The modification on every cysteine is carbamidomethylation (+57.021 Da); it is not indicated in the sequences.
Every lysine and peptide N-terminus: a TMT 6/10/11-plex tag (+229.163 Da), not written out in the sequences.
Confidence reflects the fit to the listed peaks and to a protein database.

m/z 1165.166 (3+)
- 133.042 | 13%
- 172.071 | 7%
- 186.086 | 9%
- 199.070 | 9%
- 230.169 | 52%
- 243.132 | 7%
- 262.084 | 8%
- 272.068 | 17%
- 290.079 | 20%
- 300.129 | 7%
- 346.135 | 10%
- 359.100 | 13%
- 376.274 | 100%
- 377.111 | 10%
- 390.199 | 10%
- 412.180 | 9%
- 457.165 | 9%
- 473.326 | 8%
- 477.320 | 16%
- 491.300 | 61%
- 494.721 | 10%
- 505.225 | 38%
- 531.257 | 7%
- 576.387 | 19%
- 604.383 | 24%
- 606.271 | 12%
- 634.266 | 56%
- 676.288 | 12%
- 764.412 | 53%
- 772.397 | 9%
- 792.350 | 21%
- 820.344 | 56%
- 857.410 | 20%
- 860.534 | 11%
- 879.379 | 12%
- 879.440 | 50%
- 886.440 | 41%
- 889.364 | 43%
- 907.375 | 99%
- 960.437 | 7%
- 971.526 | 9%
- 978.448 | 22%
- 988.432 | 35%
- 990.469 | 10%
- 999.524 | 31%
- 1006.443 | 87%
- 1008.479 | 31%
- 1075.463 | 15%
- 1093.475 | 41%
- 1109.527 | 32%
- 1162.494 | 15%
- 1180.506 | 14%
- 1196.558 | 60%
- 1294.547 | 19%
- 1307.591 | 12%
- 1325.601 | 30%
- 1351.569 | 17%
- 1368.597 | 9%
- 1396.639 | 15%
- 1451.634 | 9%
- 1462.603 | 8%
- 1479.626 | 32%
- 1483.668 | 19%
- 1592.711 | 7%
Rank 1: CDEWSVSSNGQIECESAESTEDCIDK
Match probability: 99%
Elemental formula: C135[13C]8H223N35[15N]2O58S3
Theoretical neutral mass: 3492.5009 Da
Matched intensity: 85%
Stretches of unproven order: E13-E15
Assignments: 376.274 is y1, 907.375 is b5, 1006.443 is b6, 491.300 is y2, 1196.558 is y8, 820.344 is b4, 634.266 is b3, 764.412 is y4, 230.169 is intact tag, 879.440 is y5, 889.364 is b5-H2O, 1093.475 is b7, 505.225 is b2, 988.432 is b6-H2O, 1479.626 is b11, 1109.527 is y7, 1008.479 is y6, 1325.601 is y9, 604.383 is y3, 978.448 is a6, 792.350 is a4, 290.079 is int. EC, 1294.547 is b9, 1483.668 is y11, 1351.569 is b10, 272.068 is int. EC-H2O, 1162.494 is b8-H2O, 1396.639 is y10, 1075.463 is b7-H2O, 1180.506 is b8, 133.042 is Imm-C(cam), 359.100 is int. CES-H2O, 1307.591 is y9-H2O, 879.379 is a5, 606.271 is a3, 377.111 is int. CES, 390.199 is b1, 990.469 is y6-H2O, 346.135 is int. SSNG, 1451.634 is a11, 186.086 is int. GQ, 1462.603 is b11-NH3, 262.084 is int. EC-CO, 1592.711 is b12, 300.129 is int. NGQ, 243.132 is int. IE, 172.071 is int. NG

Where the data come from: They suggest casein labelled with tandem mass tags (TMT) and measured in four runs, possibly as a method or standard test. Protein cleavage by trypsin. The experiment used HCD for fragmentation.